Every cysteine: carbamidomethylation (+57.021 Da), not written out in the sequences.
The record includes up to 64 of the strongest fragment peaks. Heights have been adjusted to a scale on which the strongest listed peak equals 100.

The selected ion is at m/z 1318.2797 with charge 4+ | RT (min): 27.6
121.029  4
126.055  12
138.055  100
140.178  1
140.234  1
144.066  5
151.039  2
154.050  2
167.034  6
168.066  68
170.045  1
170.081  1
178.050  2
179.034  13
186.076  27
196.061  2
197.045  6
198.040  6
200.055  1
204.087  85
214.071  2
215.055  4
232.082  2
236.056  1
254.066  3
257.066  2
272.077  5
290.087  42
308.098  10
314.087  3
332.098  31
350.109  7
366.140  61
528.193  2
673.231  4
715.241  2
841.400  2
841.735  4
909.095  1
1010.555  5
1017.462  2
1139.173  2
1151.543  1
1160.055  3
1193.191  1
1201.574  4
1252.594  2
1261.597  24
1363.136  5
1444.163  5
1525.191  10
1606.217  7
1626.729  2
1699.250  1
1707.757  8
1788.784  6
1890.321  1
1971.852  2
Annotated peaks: none
Hits: unassigned
Measured neutral mass: 5269.090 Da

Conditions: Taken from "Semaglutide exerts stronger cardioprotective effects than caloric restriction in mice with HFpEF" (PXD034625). The material is from Mus musculus. Aged female mice were fed a high-fat diet with angiotensin II infusion to model HFpEF, then treated with semaglutide, vehicle or pair feeding, and compared with chow controls. Left ventricle and plasma proteomes were measured. Proteins from plasma digested with trypsin, peptides fractionated offline (Dionex Ultimate 3000), separated by Easy-nLC 1200 and measured on Orbitrap Exploris 480 or Q Exactive HF; DDA library runs, DIA for samples. Experimental condition: material: blood plasma. Enzymatic digestion was performed using trypsin. Fragmentation | HCD.